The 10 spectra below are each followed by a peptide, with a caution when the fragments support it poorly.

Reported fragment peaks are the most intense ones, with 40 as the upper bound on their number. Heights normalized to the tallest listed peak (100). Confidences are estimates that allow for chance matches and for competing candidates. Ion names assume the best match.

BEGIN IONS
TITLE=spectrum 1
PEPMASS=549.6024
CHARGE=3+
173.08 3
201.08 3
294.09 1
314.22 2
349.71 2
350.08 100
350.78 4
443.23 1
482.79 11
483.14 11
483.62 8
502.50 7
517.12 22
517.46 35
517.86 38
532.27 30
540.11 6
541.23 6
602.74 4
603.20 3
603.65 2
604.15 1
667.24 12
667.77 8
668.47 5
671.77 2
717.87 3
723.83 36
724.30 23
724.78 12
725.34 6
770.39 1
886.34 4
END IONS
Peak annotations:
| m/z | ion |
|---|---|
| 602.74 | y11^2 |
| 667.24 | y12^2 +E |
| 723.83 | y13^2 +I |
| 314.22 | b3 +SII |
| 443.23 | b4 +E |
| 886.34 | b8 |
| 173.08 | a2 |
| 483.14 | y13^3 or b9-H2O^2 |
Plausible peptides:
#1 SIIEDCKPPSTEEAK - good
Measured neutral mass: 1645.785 Da

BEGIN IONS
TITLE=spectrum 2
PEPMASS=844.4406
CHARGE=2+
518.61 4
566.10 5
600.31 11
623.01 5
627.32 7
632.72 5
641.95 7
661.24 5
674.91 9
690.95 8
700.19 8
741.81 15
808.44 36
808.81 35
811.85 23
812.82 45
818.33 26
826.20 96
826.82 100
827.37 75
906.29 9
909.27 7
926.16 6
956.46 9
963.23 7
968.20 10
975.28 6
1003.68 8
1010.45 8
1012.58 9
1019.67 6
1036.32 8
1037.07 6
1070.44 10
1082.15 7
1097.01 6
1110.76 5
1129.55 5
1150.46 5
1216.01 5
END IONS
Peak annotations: nothing assigned
Plausible peptides: no confident match
Measured neutral mass: 1686.867 Da

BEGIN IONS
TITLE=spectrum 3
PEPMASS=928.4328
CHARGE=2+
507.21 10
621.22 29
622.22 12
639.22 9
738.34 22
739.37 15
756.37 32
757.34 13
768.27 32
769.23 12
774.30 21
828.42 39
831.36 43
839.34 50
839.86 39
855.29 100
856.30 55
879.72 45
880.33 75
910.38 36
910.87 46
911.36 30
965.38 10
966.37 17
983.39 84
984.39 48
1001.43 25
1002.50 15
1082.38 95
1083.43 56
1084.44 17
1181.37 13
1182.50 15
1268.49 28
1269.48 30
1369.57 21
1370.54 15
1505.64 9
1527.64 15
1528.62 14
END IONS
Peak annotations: nothing assigned
Plausible peptides: none found
Measured neutral mass: 1854.851 Da

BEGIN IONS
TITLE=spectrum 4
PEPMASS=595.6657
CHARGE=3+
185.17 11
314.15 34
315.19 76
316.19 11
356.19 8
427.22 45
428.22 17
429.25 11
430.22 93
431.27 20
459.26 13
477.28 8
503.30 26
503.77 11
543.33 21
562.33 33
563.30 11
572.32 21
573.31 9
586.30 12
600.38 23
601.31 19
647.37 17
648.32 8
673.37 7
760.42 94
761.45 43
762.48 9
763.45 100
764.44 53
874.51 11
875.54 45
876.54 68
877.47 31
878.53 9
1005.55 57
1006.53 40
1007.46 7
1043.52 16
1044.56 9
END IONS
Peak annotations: nothing assigned
Plausible peptides: unidentified
Measured neutral mass: 1783.975 Da

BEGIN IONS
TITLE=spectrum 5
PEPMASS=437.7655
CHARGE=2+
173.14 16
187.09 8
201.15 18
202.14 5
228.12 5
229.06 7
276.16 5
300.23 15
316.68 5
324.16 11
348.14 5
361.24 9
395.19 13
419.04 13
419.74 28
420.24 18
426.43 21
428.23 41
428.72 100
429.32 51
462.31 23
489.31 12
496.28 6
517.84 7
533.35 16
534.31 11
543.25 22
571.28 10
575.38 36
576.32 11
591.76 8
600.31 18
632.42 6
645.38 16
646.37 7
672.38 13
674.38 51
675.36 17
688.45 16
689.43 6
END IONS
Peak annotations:
| m/z | ion |
|---|---|
| 361.24 | y3 +TIK |
| 462.31 | y4 +T |
| 575.38 | y5 +L |
| 688.45 | y6 +I |
| 187.09 | b2 +AD |
| 300.23 | b3 +I |
| 395.19 | b4-H2O |
| 496.28 | b5-H2O |
| 428.72 | p-H2O^2 |
| 576.32 | y5+i |
| 689.43 | y6+i |
Plausible peptides:
#1 ADILTTIK - fair
#2 ELVATTLK - speculative
Different peptides fit this precursor.
Measured neutral mass: 873.516 Da

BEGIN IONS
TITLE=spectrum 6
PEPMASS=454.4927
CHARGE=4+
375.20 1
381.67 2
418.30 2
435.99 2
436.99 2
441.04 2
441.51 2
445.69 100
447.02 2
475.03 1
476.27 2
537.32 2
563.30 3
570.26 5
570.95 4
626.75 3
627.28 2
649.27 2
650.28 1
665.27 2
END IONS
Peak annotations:
| m/z | ion |
|---|---|
| 563.30 | y5 |
| 570.26 | b11^2 |
| 626.75 | b12^2 +L |
Plausible peptides:
#1 STDGDKVHTVVLSTIDK - good
Modified residues: none
Error: -0.3 ppm
Matched intensity: 7%
Bond coverage: 2 of 16
Measured neutral mass: 1813.942 Da

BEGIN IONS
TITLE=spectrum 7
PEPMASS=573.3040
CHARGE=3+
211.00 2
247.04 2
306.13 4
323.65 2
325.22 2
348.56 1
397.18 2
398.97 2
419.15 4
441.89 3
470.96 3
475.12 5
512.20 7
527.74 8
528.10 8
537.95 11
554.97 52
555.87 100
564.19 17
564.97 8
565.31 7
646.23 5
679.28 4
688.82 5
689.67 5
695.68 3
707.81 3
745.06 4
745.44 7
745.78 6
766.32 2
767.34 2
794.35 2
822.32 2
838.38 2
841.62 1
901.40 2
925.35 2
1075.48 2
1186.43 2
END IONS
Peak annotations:
| m/z | ion |
|---|---|
| 306.13 | y2 +MR |
| 419.15 | y3 +L |
| 646.23 | y6 +GGL |
| 397.18 | y7^2 +F |
| 688.82 | y12^2 |
| 745.44 | y13^2 +I |
| 512.20 | b5 |
| 838.38 | b7 +YY |
| 925.35 | b8 +S |
| 1186.43 | b11 +FGG |
| 527.74 | b9-H2O^2 |
| 555.87 | b10-H2O^2 |
Plausible peptides:
#1 DLIAVYYSFGGLLMR - good
Modified residues: none
Error: -0.4 ppm
Matched intensity: 47%
Bond coverage: 9 of 14
Measured neutral mass: 1716.890 Da

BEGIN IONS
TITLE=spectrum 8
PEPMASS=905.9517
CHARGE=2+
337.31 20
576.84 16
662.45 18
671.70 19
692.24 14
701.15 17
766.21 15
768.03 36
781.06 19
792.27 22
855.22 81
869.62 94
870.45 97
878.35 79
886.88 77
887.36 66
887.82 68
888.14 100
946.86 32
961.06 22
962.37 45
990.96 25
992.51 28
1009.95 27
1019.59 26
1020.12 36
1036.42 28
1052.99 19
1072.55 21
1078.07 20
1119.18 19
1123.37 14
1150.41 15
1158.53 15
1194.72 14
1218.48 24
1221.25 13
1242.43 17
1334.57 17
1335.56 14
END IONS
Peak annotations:
| m/z | ion |
|---|---|
| 962.37 | y9 |
| 1150.41 | y11 +MG |
| 1334.57 | b13 |
| 792.27 | y7 or b7 |
| 1019.59 | y10 or b10 |
| 1335.56 | b13+i |
Plausible peptides:
#1 VLTEAFMGLGCVISEEL - good
Measured neutral mass: 1809.889 Da

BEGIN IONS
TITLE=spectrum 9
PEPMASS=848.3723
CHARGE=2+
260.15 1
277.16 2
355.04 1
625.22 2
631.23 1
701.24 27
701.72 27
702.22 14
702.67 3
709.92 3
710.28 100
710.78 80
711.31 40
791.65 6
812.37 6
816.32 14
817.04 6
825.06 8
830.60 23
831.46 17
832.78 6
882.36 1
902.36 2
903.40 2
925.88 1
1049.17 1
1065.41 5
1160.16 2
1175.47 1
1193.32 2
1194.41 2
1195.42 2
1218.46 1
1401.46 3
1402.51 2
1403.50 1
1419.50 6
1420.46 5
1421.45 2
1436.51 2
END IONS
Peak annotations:
| m/z | ion |
|---|---|
| 625.22 | y5 |
| 902.36 | y7 +NY |
| 1065.41 | y8 +Y |
| 710.28 | y11^2 +PEQ |
| 791.65 | y12^2 +Y |
| 1218.46 | b9 |
| 1436.51 | b11 +CD |
| 1401.46 | y11-H2O |
| 701.24 | y11-H2O^2 |
Plausible peptides:
#1 IYPEQYNYM[+15.9949]CDIK - good
Measured neutral mass: 1694.730 Da

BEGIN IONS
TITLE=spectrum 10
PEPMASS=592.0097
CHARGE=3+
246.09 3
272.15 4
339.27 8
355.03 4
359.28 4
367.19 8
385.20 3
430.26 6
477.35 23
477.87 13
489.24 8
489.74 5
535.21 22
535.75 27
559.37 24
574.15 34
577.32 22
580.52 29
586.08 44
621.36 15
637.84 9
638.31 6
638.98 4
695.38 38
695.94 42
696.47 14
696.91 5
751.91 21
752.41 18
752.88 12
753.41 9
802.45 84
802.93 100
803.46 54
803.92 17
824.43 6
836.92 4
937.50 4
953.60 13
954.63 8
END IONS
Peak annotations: nothing assigned
Plausible peptides: none found
Measured neutral mass: 1773.007 Da

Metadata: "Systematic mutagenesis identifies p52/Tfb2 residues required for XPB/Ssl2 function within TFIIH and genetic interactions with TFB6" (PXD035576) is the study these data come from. The specimen is from Saccharomyces cerevisiae. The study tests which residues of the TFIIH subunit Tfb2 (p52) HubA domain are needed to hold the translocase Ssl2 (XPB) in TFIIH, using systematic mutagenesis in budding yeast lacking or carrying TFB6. Digestion was done with trypsin. Measured on Orbitrap Eclipse. Expect fragment mass errors of up to 0.5 m/z.